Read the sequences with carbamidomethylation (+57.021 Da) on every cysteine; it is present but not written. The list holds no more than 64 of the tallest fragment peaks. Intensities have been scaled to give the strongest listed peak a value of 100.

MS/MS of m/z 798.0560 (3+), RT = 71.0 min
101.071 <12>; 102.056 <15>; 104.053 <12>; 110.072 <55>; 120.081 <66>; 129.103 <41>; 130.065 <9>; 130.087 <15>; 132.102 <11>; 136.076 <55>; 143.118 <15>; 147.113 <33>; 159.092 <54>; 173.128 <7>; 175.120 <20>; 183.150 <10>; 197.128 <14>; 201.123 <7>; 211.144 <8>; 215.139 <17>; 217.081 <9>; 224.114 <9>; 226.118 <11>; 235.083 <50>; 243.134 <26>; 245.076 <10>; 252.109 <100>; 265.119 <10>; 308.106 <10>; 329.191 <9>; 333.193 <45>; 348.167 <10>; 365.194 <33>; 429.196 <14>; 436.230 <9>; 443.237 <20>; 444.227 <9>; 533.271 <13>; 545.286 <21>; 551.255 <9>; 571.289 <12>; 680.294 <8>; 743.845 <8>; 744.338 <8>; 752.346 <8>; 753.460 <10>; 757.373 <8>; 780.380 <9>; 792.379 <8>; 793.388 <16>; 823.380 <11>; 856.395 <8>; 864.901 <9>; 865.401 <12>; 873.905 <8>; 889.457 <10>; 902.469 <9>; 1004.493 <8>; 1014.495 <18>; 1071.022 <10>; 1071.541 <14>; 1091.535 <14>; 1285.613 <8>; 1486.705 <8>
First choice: NHLADELINSGHSDAATIAEWK
Probability correct: 99%
Modified residues: none; Formula: C103H158N30O36; Error: +0.3 ppm; Explained intensity: 66%; Species: Homo sapiens; Observed mass: 2391.146 Da; Order not fixed by the main ion series: N1-H2, N9-S10, G11-H12, A19-E20
Ion assignments:
252.109 → b_2
110.072 → immonium H
159.092 → immonium W
235.083 → b_2-NH3
333.193 → y_2
129.103 → y_1-H2O
365.194 → b_3
147.113 → y_1
243.134 → internal EL
1014.495 → y_19(2+)
215.139 → internal TI
793.388 → b_7
130.087 → y_1-NH3
102.056 → immonium E
429.196 → internal LADE
197.128 → internal TI-H2O
1091.535 → y_10
533.271 → y_4
865.401 → b_17-NH3(2+)
823.380 → b_16(2+)
889.457 → b_8-NH3
348.167 → b_3-NH3
1071.022 → y_20(2+)
245.076 → internal DE
436.230 → b_4
224.114 → a_2
217.081 → internal DE-CO
551.255 → b_5
864.901 → b_17-H2O(2+)
444.227 → y_3-H2O
1004.493 → y_9
873.905 → b_17(2+)
752.346 → b_14(2+)
792.379 → prec-NH3(3+)
743.845 → y_14(2+)
680.294 → b_6
1486.705 → y_14
1285.613 → y_12

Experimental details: The sample was taken from Homo sapiens. Sample conditions: material: liver tissue; method: LC-MS/MS, Q Exactive HF. Ion dissociation was performed by HCD.